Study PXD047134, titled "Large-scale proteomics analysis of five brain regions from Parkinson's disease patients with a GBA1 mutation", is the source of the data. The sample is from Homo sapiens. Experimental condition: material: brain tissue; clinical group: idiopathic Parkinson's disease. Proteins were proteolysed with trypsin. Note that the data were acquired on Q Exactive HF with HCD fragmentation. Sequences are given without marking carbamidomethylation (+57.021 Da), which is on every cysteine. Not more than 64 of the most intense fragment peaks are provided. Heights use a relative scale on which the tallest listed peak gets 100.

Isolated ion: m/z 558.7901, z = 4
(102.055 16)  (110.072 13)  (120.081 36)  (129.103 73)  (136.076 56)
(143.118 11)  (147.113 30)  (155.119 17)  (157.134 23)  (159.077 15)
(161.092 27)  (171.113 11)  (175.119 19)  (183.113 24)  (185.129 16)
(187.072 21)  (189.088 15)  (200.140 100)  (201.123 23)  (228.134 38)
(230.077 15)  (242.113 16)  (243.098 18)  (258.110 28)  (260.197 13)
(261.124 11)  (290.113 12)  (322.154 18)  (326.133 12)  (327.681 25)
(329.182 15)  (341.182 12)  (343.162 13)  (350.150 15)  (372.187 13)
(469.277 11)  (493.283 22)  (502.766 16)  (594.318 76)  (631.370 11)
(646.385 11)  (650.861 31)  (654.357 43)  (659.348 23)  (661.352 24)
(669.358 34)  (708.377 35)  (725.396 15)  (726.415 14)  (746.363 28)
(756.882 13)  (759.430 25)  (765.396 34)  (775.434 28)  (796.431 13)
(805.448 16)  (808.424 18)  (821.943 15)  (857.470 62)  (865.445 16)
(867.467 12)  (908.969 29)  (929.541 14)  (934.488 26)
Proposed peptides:
1. NLTSSSLNDISDKPEKDQLK (99%)
Formula: C93H158N26O37
Mass error: +1.4 ppm
Matched intensity: 42%
Bond coverage: 12 of 19
Source protein: Electrogenic sodium bicarbonate cotransporter 1 (SLC4A4, Q9Y6R1)
Organism: Homo sapiens
Precursor neutral mass: 2231.131 Da
Order not fixed by the main ion series: N1-L2, S11-D12, P14-Q18
Fragment annotation: 102.055 is E immonium | 129.103 is y1-18 | 147.113 is y1 | 200.140 is a2 | 228.134 is b2 | 260.197 is y2 | 329.182 is b3 | 341.182 is int(DKP) | 343.162 is int(LND) | 372.187 is int(KDQ) | 493.283 is y8^2 | 594.318 is y10^2 | 650.861 is y11^2 | 708.377 is y12^2 | 756.882 is y13-17^2 | 765.396 is y13^2 | 821.943 is y14^2 | 857.470 is y7 | 908.969 is y16^2
Apparently also in the isolation window: ATSVPGPAQAAAPPEVGR, 3+, precursor 559.30. Ions: 175.119 is y1 | 654.357 is y6 | 725.396 is y7 | 796.431 is y8 | 867.467 is y9